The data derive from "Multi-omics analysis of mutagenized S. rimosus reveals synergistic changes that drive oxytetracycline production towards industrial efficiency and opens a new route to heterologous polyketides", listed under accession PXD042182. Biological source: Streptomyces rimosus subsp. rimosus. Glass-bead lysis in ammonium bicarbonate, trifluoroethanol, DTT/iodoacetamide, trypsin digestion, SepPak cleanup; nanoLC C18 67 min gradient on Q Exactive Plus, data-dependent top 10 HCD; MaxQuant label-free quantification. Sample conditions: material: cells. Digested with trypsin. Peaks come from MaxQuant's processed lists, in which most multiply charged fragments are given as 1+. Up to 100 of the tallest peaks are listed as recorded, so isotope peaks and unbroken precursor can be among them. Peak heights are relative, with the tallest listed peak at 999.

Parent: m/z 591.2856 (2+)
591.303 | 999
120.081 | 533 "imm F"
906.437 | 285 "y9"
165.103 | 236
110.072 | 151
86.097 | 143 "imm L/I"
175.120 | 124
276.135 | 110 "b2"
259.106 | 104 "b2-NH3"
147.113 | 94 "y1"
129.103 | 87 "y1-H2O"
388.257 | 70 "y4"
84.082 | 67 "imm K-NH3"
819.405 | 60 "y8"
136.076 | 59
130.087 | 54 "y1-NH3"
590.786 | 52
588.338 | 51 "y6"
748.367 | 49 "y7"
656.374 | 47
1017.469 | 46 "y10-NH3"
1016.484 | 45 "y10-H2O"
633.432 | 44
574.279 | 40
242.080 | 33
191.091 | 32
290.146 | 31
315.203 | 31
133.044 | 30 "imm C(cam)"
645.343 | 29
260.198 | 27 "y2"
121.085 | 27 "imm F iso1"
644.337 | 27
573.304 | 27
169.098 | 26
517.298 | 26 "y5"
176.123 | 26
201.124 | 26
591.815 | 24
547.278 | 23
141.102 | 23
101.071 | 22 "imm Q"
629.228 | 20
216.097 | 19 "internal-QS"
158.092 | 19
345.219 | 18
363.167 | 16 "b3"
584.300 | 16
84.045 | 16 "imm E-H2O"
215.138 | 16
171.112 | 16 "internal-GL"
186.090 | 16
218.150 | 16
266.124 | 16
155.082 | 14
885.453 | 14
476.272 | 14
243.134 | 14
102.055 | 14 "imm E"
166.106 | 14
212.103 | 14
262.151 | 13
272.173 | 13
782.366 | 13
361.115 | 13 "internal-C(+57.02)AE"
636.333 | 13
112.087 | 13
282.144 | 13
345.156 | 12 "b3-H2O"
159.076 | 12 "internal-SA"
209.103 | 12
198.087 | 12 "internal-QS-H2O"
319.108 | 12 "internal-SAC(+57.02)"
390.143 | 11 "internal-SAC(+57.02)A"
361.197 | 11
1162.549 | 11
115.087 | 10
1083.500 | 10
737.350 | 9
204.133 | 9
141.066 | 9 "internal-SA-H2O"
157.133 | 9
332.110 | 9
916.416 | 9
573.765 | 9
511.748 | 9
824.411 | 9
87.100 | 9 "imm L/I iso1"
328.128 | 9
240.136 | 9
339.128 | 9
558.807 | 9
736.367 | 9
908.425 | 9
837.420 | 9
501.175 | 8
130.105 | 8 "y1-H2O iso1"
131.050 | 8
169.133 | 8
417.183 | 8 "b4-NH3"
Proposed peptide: FQSAC(+57.02)AEAGLK - confident
Molecular formula: C50H80N14O17S | Theoretical neutral mass: 1180.5547 Da | Matched intensity: 45% | From protein: D-xylose-binding periplasmic protein (xylF1, A0ABY3YW77) | Species: Streptomyces rimosus | Precursor neutral mass: 1180.557 Da